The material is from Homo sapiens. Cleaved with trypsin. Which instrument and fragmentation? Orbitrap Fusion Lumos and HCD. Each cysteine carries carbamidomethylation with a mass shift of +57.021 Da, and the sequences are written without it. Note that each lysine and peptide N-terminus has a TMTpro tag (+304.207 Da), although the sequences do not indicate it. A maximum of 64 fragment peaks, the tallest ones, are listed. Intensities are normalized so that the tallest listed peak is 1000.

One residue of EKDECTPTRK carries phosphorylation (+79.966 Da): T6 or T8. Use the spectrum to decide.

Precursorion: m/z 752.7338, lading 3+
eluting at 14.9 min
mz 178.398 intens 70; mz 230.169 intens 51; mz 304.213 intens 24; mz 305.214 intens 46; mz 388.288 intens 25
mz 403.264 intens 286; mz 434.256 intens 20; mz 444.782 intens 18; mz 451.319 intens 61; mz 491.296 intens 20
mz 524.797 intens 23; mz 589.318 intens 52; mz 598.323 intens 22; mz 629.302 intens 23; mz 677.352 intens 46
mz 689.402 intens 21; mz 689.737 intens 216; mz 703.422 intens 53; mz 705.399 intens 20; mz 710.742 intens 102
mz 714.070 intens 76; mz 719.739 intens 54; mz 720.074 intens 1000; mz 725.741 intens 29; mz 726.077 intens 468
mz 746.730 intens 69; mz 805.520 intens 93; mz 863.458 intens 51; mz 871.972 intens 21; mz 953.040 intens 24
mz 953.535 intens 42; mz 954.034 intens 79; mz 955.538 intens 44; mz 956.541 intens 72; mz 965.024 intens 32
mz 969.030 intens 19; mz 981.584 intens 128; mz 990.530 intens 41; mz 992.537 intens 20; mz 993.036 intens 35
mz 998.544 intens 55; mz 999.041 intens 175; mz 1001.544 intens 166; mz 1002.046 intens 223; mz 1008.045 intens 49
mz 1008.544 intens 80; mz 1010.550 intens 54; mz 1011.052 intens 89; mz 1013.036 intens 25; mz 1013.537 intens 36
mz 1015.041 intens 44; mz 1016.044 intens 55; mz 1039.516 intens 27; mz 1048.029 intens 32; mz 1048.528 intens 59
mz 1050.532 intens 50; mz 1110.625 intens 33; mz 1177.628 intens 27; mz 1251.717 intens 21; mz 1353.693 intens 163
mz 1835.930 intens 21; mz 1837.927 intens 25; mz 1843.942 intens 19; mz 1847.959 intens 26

The modification is placed on T6, which gives EKDECT[+79.9663]PTRK. T6 fits y4++ at 403.264 and y4+ at 805.520; the alternative, T8, fails to.

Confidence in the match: 99%
Peak annotations: prec-H3PO4+++ at 720.074, y4++ at 403.264, b6-H3PO4+ at 1353.693, b3+ at 981.584, y4+ at 805.520, prec-H2O+++ at 746.730, y1+ at 451.319, y7-H3PO4++ at 589.318, b6-H3PO4++ at 677.352, tag ion at 305.214, b4+ at 1110.625, y7-H3PO4+ at 1177.628, y2++ at 304.213, y6-H3PO4++ at 524.797, y7-H2O++ at 629.302, b3++ at 491.296, b1+ at 434.256, y5-H3PO4++ at 444.782